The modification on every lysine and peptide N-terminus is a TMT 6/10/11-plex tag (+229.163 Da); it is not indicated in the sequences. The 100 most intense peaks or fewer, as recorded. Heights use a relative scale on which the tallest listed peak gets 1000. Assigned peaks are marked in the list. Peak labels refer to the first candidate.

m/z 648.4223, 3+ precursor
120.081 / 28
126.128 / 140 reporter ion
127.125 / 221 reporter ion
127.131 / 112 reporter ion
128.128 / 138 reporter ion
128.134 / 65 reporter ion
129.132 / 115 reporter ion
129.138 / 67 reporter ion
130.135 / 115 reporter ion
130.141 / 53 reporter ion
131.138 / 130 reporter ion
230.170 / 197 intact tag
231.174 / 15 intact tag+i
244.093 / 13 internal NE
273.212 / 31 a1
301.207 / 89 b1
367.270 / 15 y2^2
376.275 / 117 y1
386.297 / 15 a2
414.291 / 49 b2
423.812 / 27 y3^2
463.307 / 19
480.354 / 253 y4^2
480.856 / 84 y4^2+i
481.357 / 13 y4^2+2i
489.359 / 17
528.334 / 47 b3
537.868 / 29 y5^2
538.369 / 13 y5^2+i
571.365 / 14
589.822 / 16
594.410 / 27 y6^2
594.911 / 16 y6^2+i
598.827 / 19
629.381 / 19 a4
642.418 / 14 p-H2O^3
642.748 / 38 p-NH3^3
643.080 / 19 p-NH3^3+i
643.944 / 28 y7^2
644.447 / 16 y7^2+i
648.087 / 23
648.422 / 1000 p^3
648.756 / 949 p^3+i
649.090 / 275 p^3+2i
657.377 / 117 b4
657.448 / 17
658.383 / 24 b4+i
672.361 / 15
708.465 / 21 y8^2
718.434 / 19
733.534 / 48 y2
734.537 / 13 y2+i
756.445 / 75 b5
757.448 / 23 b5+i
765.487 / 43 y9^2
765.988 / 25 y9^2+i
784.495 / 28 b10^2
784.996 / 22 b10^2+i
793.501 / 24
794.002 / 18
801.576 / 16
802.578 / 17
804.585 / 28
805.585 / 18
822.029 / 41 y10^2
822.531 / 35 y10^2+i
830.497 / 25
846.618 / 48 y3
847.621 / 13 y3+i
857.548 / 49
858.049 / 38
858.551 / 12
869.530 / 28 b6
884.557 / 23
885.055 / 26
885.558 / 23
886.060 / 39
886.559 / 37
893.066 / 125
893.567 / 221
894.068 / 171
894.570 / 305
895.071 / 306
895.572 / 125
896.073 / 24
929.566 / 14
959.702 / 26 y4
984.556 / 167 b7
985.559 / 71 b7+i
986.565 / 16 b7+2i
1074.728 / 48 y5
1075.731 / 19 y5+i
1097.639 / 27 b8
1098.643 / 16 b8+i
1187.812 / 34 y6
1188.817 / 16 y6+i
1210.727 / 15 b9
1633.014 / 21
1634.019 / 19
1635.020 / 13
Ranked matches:
* ALNEVLDILKK: very high
PTMs: only the fixed ones
Calculated mass: 1942.2435 Da
Share of listed intensity explained: 75%
Cleavages seen: 10 of 10
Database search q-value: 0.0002
From protein: Protein unc-13 homolog 4B (stac, Q9VBY8)
Position in protein: 473-483
Organism: Drosophila melanogaster

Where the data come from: Species: Drosophila melanogaster. Experimental condition: run type: fraction series; strain: w1118; material: thorax (skeletal muscle), male; mixed conditions: age 1 week and 8 weeks; fraction: 13. Digestion was done with trypsin. Spectra were acquired by HCD fragmentation; the instrument was Orbitrap Fusion.